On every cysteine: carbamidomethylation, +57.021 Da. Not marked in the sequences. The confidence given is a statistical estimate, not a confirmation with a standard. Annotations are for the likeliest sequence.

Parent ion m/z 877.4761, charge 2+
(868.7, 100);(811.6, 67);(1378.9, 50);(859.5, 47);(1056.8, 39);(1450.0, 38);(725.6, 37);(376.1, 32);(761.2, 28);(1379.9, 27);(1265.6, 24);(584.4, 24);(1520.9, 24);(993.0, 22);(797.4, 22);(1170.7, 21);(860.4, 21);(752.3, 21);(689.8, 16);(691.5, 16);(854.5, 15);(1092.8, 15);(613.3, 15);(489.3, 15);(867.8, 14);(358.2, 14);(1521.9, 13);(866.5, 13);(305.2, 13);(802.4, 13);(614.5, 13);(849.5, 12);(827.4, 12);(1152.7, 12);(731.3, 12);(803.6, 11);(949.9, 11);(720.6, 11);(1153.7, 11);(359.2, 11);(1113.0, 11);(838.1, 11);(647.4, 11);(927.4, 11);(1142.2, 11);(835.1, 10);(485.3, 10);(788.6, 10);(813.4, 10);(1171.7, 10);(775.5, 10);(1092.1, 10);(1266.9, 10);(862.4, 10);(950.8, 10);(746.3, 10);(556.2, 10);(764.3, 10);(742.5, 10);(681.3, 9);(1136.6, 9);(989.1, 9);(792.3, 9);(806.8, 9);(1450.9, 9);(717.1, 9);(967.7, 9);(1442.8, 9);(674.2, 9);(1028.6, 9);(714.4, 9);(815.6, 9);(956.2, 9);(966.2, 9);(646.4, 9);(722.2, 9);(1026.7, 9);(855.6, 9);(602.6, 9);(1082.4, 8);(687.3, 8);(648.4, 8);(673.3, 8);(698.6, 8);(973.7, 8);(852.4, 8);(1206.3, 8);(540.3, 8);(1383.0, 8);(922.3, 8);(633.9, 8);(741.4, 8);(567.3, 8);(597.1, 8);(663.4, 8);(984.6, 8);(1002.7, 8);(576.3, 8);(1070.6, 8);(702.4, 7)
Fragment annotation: 305.2 -> y3 +ATN | 376.1 -> y4 +A | 489.3 -> y5 +I | 602.6 -> y6 +L | 673.3 -> y7 +A | 1002.7 -> y10 +NTN | 1170.7 -> y12 +PA | 1442.8 -> y15 +TGN | 584.4 -> b6 | 681.3 -> b7 +P | 752.3 -> b8 +A | 866.5 -> b9 +N | 967.7 -> b10 +T | 1152.7 -> b12 +NA | 1265.6 -> b13 +L | 1378.9 -> b14 +I | 1450.0 -> b15 +A | 1520.9 -> b16 +A | 358.2 -> y4-18 | 984.6 -> y10-18 | 567.3 -> b6-17 | 663.4 -> b7-18 | 849.5 -> b9-17 | 868.7 -> parent-18^2 | 1153.7 -> b12 iso1 | 1171.7 -> y12 iso1 | 1379.9 -> b14 iso1 | 1450.9 -> b15 iso1 | 1521.9 -> b16 iso1
Leading candidate: VLVTGNPANTNALIAATN
Estimated confidence: high
Chemical formula: C75H128N22O26
Calculated monoisotopic mass: 1752.9370 Da
Precursor mass error: +0.4 ppm
Share of listed intensity explained: 38%
Bonds covered: 12 of 17
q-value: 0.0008
Observed mass: 1752.938 Da
Specificity: one end was not made by the enzyme
Stretches of unproven order: V1-V3, T4-N6, T17-N18

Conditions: The sample derives from Cutibacterium granulosum DSM 20700. The digestion used trypsin. Spectra were recorded on Orbitrap Fusion Lumos using CID fragmentation. Low-resolution MS/MS; allow 0.5 m/z on fragment masses.